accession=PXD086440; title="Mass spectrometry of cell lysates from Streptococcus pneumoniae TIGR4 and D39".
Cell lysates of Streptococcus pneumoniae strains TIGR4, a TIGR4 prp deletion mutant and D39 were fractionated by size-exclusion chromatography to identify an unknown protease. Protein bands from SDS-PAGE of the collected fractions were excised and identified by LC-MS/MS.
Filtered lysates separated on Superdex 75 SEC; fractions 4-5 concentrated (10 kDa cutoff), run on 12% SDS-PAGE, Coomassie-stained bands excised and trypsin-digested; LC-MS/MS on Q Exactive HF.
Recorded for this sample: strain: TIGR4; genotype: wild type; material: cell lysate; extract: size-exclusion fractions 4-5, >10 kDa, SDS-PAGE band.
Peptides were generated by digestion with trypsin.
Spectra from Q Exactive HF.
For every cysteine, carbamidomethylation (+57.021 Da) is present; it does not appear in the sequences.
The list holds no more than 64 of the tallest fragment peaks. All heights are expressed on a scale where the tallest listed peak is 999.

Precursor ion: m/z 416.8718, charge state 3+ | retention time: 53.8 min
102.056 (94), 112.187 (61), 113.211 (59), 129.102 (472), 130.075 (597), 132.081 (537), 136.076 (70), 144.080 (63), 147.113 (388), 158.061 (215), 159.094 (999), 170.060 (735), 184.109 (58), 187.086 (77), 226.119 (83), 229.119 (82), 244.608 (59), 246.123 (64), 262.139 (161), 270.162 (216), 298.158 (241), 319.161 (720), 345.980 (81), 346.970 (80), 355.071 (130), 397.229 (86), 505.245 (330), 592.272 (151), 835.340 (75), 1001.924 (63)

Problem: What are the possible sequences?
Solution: WKVENSWGDK
Match confidence: 0.99

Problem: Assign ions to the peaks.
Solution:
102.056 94 imm. E
112.187 61 unassigned
113.211 59 unassigned
129.102 472 y1-H2O
130.075 597 unassigned
132.081 537 unassigned
136.076 70 unassigned
144.080 63 unassigned
147.113 388 y1
158.061 215 unassigned
159.094 999 imm. W
170.060 735 unassigned
184.109 58 unassigned
187.086 77 unassigned
226.119 83 unassigned
229.119 82 int(VE)
244.608 59 y4-NH3^2
246.123 64 unassigned
262.139 161 y2
270.162 216 unassigned
298.158 241 b2-NH3
319.161 720 y3
345.980 81 unassigned
346.970 80 unassigned
355.071 130 unassigned
397.229 86 unassigned
505.245 330 y4
592.272 151 y5
835.340 75 unassigned
1001.924 63 unassigned

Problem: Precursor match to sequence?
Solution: Compared with the calculated m/z (416.8718), the error amounts to +0.1 ppm.